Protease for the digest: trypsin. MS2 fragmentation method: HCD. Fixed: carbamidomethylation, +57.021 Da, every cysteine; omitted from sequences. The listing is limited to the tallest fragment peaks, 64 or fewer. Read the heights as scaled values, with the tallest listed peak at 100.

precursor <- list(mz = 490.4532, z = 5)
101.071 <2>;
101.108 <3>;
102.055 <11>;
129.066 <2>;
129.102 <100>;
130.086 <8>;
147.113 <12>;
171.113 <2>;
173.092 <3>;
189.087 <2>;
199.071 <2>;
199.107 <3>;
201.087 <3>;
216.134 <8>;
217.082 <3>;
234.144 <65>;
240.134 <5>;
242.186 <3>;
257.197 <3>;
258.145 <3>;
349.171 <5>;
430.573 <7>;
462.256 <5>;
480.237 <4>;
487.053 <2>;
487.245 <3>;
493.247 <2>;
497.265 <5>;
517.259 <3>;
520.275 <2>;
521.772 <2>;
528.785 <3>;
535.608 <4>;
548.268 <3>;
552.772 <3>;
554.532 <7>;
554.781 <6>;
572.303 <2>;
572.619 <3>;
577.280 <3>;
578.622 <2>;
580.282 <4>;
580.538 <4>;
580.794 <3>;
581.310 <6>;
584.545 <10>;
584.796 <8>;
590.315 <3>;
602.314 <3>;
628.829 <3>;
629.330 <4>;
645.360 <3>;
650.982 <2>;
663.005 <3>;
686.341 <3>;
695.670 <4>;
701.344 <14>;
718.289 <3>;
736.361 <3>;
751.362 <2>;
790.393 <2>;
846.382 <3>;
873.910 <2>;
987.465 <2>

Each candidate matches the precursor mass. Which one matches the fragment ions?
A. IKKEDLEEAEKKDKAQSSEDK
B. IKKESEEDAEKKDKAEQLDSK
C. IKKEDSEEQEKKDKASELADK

B

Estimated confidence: 0.99
Annotated peaks:
* 101.071 = Q immonium
* 101.108 = K immonium
* 102.055 = E immonium
* 129.102 = y1-H2O
* 130.086 = y1-NH3
* 147.113 = y1
* 173.092 = int AE-CO
* 189.087 = int ES-CO
* 199.071 = int ES-H2O
* 201.087 = int AE
* 216.134 = y2-H2O
* 217.082 = int ES
* 234.144 = y2
* 240.134 = int KE-H2O
* 242.186 = b2
* 257.197 = int KK
* 258.145 = int KE
* 349.171 = y3
* 430.573 = y11(3+)
* 462.256 = y4
* 480.237 = b8(2+)
* 487.053 = prec-NH3(5+)
* 497.265 = y13(3+)
* 517.259 = y9(2+)
* 535.608 = y14(3+)
* 572.303 = y5-H2O
* 578.622 = y15(3+)
* 580.282 = b10(2+)
* 581.310 = y10(2+)
* 590.315 = y5
* 645.360 = y11(2+)
* 663.005 = b17(3+)
* 701.344 = y6-H2O
* 736.361 = y19(3+)
* 790.393 = y7